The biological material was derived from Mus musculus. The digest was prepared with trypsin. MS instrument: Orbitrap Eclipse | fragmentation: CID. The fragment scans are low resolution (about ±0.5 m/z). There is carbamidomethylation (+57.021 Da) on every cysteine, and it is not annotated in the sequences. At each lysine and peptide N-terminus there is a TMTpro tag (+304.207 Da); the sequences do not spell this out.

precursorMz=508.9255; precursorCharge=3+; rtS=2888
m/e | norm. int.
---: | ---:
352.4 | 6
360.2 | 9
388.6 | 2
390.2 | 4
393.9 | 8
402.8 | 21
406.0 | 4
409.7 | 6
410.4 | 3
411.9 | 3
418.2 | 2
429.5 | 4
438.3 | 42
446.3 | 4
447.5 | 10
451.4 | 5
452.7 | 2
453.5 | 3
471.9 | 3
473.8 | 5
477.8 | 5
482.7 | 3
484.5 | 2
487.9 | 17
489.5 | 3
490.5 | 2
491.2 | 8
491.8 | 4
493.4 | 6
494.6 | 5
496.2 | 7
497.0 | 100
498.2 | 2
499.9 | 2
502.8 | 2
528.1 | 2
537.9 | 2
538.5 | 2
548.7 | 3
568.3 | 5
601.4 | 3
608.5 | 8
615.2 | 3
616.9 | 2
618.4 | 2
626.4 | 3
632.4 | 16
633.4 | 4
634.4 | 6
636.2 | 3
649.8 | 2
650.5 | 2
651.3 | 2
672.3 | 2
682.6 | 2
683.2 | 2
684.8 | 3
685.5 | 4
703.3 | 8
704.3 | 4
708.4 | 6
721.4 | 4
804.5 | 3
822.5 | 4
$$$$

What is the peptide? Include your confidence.
  ISESTAQNYAH	confident

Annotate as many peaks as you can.
y3 390.2; y5 632.4; b1 418.2; b3 634.4; b4 721.4; b5 822.5; b6^2 447.5; y7-H2O^2 393.9; b6-H2O^2 438.3; y7^2 or b5-H2O^2 402.8; y5 M+1 633.4

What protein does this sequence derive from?
ATP-dependent 6-phosphofructokinase, liver type (Pfkl, P12382), residues 145 to 155.

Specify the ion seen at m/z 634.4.
m/z 634.4 is b3: the first 3 residues (ISE), charge 1+.